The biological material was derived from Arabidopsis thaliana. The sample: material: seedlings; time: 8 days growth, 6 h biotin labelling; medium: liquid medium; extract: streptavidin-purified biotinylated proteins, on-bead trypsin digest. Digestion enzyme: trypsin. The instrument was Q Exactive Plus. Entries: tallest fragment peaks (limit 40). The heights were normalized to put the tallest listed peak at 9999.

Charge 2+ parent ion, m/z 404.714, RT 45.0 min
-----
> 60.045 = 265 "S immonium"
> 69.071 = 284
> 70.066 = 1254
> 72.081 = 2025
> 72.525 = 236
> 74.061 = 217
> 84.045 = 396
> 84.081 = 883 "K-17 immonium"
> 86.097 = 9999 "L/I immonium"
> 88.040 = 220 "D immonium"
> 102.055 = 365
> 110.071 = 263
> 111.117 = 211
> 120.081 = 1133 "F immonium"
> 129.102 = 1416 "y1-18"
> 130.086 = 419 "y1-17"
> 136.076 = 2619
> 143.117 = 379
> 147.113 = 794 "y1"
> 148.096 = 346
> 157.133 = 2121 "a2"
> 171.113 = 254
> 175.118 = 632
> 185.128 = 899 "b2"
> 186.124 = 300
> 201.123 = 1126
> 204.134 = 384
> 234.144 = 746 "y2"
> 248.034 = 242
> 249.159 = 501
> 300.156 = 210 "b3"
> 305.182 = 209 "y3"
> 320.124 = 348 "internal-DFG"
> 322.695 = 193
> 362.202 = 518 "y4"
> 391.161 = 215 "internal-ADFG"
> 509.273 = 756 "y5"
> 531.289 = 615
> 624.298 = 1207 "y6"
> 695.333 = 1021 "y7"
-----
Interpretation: LADFGASK
ID confidence: 99%
Matched intensity: 65%; Bond coverage: 7 of 7; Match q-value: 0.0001; Precursor neutral mass: 807.413 Da